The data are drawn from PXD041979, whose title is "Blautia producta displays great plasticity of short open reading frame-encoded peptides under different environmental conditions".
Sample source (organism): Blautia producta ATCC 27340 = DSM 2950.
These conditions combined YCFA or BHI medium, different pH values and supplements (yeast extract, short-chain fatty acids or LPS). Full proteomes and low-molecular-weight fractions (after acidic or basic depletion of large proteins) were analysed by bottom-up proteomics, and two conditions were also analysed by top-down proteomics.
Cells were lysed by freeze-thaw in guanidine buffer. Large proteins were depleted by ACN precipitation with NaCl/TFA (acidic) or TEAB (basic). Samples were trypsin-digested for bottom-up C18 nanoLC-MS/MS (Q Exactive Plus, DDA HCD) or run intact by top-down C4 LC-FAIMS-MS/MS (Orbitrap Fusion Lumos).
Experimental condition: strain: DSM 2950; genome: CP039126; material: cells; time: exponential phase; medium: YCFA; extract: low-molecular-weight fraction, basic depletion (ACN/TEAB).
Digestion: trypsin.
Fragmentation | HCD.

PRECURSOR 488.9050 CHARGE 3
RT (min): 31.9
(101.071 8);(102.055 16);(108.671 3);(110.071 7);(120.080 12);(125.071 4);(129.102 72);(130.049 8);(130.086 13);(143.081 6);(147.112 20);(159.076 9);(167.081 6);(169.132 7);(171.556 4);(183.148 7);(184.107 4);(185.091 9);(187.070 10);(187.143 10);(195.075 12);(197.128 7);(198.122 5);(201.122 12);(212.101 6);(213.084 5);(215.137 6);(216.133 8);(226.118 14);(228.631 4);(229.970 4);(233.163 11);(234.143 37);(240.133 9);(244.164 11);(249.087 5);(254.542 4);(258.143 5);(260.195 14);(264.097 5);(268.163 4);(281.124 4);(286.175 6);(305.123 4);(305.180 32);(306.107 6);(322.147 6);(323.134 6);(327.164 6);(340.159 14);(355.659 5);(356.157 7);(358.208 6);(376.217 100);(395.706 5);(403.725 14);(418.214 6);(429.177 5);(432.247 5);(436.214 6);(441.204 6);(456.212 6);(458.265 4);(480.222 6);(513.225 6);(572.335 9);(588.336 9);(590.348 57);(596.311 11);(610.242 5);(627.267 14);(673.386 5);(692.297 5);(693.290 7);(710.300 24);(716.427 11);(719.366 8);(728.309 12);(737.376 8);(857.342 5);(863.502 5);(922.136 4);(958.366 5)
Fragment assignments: {"147.112": "y1+ +K", "234.143": "y2+ +S", "305.180": "y3+ +A", "376.217": "y4+ +A", "590.348": "y6+ +TI", "737.376": "y7+ +M(+15.99)", "212.101": "b2+ +NP", "340.159": "b3+ +Q", "441.204": "b4+ +T", "627.267": "b6+ +GE", "728.309": "b7+ +T", "129.102": "y1-H2O+", "130.086": "y1-NH3+", "216.133": "y2-H2O+", "358.208": "y4-H2O+", "572.335": "y6-H2O+", "673.386": "y7-CH4SO+", "719.366": "y7-H2O+", "195.075": "b2-NH3+", "322.147": "b3-H2O+", "323.134": "b3-NH3+", "480.222": "b5-H2O+", "610.242": "b6-NH3+", "710.300": "b7-H2O+", "857.342": "b8-H2O+", "184.107": "a2+", "143.081": "int. AA", "159.076": "int. TG", "187.070": "int. GE", "187.143": "int. TI-CO", "197.128": "int. TI-H2O", "198.122": "int. PQ-CO", "215.137": "int. TI", "226.118": "int. PQ", "249.087": "int. TM(+15.99)", "268.163": "int. TIA-H2O", "286.175": "int. TIA", "327.164": "int. PQT", "513.225": "int. PQTGE", "101.071": "Imm-Q", "102.055": "Imm-E"}
Candidate sequences: {"NPQTGETM(+15.99)TIAASK": "firm"}
PTMs: oxidation on M8
Formula: C59H101N17O24S
Precursor mass error: +0.4 ppm
Backbone bonds with an ion: 10 of 13
Taxon: Blautia producta
Residues the ladder does not order: N1-P2, G5-E6, T9-I10